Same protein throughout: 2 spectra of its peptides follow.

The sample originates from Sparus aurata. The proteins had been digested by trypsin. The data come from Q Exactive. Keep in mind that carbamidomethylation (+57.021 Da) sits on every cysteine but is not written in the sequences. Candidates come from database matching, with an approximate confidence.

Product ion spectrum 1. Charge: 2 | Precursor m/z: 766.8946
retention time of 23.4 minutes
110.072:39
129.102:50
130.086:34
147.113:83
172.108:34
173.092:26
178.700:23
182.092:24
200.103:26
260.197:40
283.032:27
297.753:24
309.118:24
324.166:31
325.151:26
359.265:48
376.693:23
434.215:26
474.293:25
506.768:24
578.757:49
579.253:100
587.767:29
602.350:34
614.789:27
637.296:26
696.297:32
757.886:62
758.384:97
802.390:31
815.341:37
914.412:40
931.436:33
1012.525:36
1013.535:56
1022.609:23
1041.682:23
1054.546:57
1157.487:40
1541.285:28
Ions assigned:
147.11 y(1)
260.20 y(2)
359.27 y(3)
474.29 y(4)
602.35 y(5)
1054.55 y(9)
200.10 b(2)
931.44 b(9)
587.77 b(11)^2+
637.30 b(12)^2+
129.10 y(1)-18
130.09 y(1)-17
182.09 b(2)-18
324.17 b(4)-18
325.15 b(4)-17
815.34 b(8)-17
914.41 b(9)-17
1157.49 b(11)-17
578.76 b(11)-18^2+
579.25 b(11)-17^2+
172.11 a(2)
757.89 prec-18^2+
758.38 prec-17^2+
110.07 immonium H
Leading candidate: QAAAHTDHVQDVLK
Est. probability: 0.99

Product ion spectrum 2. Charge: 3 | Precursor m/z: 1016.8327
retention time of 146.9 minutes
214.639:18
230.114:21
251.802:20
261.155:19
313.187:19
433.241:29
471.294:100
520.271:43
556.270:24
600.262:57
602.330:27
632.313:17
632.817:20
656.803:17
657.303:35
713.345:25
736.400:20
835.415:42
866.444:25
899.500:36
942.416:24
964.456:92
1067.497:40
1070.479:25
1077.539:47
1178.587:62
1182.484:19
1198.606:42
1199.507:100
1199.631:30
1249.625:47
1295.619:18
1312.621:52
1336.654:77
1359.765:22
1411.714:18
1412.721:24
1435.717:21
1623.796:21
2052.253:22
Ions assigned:
433.24 y(4)
520.27 y(5)
835.42 y(8)
964.46 y(9)
1077.54 y(10)
1178.59 y(11)
1249.63 y(12)
1336.65 y(13)
1435.72 y(14)
1623.80 y(16)
313.19 b(3)
556.27 b(5)
942.42 b(8)
1070.48 b(9)
1199.51 b(10)
1295.62 y(24)-18^2+
1182.48 b(10)-17
Leading candidate: LAQQDQEEQEILTSVSATLEDSLSNTAK
Est. probability: 0.99
Further peaks fit a co-eluting peptide: DGIHSLLESDLTQLLVNPSDPTVMPLNK, charge 3, m/z 1016.20; its peaks: y(2) 261.16, y(4) 471.29, y(5) 602.33, b(7) 736.40, y(8) 899.50, b(10) 1067.50, y(11) 1198.61, y(13) 1411.71

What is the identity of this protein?
MICOS complex subunit MIC60 (IMMT, A0A671VUM2).

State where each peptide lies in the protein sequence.
LAQQDQEEQEILTSVSATLEDSLSNTAK (215-242), QAAAHTDHVQDVLK (489-502).

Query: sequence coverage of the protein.
Covered: 42 of 759 residues = 6%.